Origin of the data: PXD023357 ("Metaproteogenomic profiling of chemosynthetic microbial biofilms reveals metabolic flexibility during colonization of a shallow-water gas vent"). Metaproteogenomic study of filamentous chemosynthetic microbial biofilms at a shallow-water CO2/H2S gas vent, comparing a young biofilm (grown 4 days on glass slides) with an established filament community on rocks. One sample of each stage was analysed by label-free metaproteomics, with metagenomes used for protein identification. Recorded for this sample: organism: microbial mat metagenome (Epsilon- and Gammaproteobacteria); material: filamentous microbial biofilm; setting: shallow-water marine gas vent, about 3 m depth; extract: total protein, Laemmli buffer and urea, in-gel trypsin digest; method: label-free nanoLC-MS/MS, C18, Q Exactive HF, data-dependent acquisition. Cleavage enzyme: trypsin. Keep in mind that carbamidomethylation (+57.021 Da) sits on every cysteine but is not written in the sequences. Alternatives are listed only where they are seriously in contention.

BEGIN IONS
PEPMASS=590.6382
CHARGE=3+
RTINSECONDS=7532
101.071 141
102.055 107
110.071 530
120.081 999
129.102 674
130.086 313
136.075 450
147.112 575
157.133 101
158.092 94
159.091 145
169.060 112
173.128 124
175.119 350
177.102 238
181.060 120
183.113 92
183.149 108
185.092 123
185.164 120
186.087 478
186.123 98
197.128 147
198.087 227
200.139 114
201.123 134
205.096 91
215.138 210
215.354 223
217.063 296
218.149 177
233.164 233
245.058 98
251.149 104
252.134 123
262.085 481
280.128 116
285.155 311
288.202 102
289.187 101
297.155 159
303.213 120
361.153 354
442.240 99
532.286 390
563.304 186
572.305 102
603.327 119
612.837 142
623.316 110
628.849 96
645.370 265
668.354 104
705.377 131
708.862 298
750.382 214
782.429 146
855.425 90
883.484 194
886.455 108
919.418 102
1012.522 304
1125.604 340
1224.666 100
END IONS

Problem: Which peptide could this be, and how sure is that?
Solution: M(ox)NVGQVLETHLGWAAK (secure)

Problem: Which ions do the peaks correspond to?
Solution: 147.112 [y1 +K], 218.149 [y2 +A], 289.187 [y3 +A], 532.286 [y5 +GW], 645.370 [y6 +L], 782.429 [y7 +H], 883.484 [y8 +T], 442.240 [y8^2], 1012.522 [y9 +E], 1125.604 [y10 +L], 563.304 [y10^2], 1224.666 [y11 +V], 612.837 [y11^2], 705.377 [y13^2 +GQ], 262.085 [b2 +M(ox)N], 361.153 [b3 +V], 129.102 [y1-H2O], 130.086 [y1-NH3], 200.139 [y2-H2O], 201.123 [y2-NH3], 668.354 [y12-NH3^2], 198.087 [b2-CH4SO], 245.058 [b2-NH3], 297.155 [b3-CH4SO], 285.155 [int. VGQ], 101.071 [immonium Q], 102.055 [immonium E], 110.071 [immonium H], 159.091 [immonium W]

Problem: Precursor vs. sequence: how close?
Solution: The expected m/z is 590.6383, making the error -0.2 ppm.

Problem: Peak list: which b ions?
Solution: b2 and b3.

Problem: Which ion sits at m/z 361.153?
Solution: The m/z 361.153 peak is b3, meaning the first 3 residues (MNV), charge 1+.